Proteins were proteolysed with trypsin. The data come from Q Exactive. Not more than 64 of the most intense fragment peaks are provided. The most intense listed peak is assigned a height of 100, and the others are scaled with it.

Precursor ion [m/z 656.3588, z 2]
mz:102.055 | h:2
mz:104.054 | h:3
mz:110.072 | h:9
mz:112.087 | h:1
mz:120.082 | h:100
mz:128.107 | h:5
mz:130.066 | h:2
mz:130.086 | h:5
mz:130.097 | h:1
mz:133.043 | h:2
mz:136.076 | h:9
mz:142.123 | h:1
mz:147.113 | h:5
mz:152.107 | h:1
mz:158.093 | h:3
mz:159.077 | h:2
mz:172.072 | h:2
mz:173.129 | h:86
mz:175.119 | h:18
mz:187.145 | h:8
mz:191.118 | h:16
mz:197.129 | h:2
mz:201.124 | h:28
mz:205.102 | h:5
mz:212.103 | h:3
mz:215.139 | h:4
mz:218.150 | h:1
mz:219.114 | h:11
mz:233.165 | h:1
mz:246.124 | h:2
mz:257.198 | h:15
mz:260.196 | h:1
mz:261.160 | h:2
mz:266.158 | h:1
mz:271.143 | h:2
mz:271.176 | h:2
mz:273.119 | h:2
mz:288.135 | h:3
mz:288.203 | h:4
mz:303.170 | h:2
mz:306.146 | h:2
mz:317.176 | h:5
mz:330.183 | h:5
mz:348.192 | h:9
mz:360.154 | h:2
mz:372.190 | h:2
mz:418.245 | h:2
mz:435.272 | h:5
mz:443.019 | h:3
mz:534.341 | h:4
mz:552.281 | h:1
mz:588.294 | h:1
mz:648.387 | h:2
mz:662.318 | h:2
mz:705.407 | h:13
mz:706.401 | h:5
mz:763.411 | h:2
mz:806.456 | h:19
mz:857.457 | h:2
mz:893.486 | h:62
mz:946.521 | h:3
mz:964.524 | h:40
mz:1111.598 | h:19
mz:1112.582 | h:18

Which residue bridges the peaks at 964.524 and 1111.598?
For a gap of 147.074, the match is phenylalanine (F), with residue mass 147.068.

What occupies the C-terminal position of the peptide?
Residue: arginine (R).

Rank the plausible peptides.
SIFASTGNVFLR
Confidence in the match: confident, 99%

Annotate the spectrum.
112.09 imm. R-17, 120.08 imm. F, 158.09 y1-17, 159.08 internal AS, 172.07 internal GN, 173.13 a2, 175.12 y1, 191.12 internal FA-28, 201.12 b2, 219.11 internal FA, 233.17 internal IF-28, 261.16 internal IF, 271.18 y2-17, 273.12 internal TGN, 288.14 internal FAS-18, 288.20 y2, 306.15 internal FAS, 330.18 b3-18, 348.19 b3, 360.15 internal STGN, 372.19 internal TGNV, 418.25 y3-17, 435.27 y3, 534.34 y4, 648.39 y5, 705.41 y6, 806.46 y7, 893.49 y8, 946.52 y9-18, 964.52 y9, 1111.60 y10

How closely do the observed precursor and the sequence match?
That is an error of +3.6 ppm, since the calculated m/z is 656.3564.

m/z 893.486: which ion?
mz=893.486; ion=y8; description=the last 8 residues (STGNVFLR), charge 1+